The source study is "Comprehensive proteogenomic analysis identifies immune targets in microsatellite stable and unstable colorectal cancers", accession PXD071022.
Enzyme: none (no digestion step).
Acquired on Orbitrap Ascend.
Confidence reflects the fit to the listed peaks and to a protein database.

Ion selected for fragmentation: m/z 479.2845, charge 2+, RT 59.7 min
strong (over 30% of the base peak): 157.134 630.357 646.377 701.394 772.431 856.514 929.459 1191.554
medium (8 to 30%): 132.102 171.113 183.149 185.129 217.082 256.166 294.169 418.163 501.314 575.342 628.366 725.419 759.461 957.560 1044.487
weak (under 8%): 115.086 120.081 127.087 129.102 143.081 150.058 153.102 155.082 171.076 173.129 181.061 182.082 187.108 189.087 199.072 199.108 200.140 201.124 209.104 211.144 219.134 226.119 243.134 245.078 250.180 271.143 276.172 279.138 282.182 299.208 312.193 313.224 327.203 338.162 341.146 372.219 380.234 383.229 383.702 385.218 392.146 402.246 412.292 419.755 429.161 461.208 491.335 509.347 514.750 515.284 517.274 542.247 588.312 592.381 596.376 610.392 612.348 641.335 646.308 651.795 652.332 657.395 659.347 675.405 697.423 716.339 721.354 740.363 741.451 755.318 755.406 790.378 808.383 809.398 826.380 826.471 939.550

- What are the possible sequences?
  TPIAKVSEL, 99%

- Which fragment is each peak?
  132.102  y1
171.113  a2
199.108  b2
243.134  y2-H2O
256.166  b5^2
282.182  int(PIA)
299.208  int(AKV)
312.193  b3
313.224  int(IAK)
380.234  y7^2
383.229  b4
412.292  int(IAKV)
419.755  y8-H2O^2
509.347  int(PIAKV)
575.342  y5
592.381  b6-H2O
596.376  int(PIAKVS)
610.392  b6
628.366  y6-H2O
646.377  y6
697.423  b7
741.451  y7-H2O
759.461  y7
826.471  b8
856.514  y8
957.560  p
Probably co-isolated: ALAAEVNRL, charge 2, m/z 478.78; its peaks: b2 185.129, b4 327.203, y3 402.246, y4 501.314, y5 630.357, y6 701.394, y7 772.431